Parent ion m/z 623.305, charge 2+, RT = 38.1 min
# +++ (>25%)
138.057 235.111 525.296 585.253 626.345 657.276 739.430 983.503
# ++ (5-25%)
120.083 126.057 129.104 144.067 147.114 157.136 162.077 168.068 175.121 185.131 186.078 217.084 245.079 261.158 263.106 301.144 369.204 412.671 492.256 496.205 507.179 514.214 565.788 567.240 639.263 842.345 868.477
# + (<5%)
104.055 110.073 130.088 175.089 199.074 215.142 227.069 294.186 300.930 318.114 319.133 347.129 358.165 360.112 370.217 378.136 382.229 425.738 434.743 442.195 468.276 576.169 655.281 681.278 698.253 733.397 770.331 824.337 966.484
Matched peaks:
175.12 → y1 +R
369.20 → y3 +GH
468.28 → y4 +V
525.30 → y5 +G
626.35 → y6 +T
739.43 → y7 +I
370.22 → y7 2+
868.48 → y8 +E
434.74 → y8 2+
983.50 → y9 +N(deam)
492.26 → y9 2+
565.79 → y10 2+ +F
263.11 → b2 +DF
378.14 → b3 +N(deam)
507.18 → b4 +E
425.74 → y8-H2O 2+
966.48 → y9-NH3
235.11 → a2
215.14 → int. IT
217.08 → int. N(deam)E-CO
227.07 → int. N(deam)E-H2O
245.08 → int. N(deam)E
358.17 → int. N(deam)EI
110.07 → immonium H
120.08 → immonium F
Potential peptides:
1) DFN(deam)EITGVGHR: 99%
Mods: deamidation on N3; Chemical formula: C53H80N16O19; Calculated mass: 1244.5786 Da; Matched intensity: 49%; Observed mass: 1244.595 Da; Order not fixed by the main ion series: G9-H10

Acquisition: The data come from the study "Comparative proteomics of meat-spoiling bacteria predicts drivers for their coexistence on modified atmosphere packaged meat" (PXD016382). Sample conditions: material: bacterial cells; medium: meat simulation medium; time: exponential growth phase. Peptides were generated by digestion with trypsin. For these measurements the instrument was Q Exactive HF-X and fragmentation was done by HCD.